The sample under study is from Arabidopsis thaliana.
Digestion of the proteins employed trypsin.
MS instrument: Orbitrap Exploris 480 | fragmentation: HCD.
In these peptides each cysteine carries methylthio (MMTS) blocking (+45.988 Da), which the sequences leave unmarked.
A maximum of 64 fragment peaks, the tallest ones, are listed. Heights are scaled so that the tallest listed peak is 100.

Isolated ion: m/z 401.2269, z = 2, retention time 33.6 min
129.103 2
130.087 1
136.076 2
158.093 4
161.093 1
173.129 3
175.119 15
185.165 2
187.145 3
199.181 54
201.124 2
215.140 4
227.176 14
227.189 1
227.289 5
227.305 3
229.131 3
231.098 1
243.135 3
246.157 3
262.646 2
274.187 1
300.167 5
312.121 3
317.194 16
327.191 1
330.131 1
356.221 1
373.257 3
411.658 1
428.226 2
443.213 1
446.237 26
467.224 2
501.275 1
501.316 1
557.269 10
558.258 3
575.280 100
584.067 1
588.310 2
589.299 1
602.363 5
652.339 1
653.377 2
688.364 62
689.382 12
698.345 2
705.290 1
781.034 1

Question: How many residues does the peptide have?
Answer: A total of 7 residues.

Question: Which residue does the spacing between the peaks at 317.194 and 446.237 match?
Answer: The interval measures 129.043 and matches glutamate (E), residue mass 129.043.

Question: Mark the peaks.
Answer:
| m/z | ion |
|---|---|
| 175.119 | y1 |
| 246.157 | y2 |
| 317.194 | y3 |
| 446.237 | y4 |
| 575.280 | y5 |
| 688.364 | y6 |
| 227.176 | b2 |
| 356.221 | b3 |
| 158.093 | y1-NH3 |
| 229.131 | y2-NH3 |
| 300.167 | y3-NH3 |
| 428.226 | y4-H2O |
| 557.269 | y5-H2O |
| 558.258 | y5-NH3 |
| 199.181 | a2 |
| 215.140 | internal-LE-CO |
| 243.135 | internal-LE |
| 312.121 | internal-EEA-H2O |
| 330.131 | internal-EEA |
| 443.213 | internal-LEEA |

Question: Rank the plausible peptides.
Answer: ILEEAAR, probability 99%

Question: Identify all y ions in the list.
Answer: y1, y2, y3, y4, y5 and y6.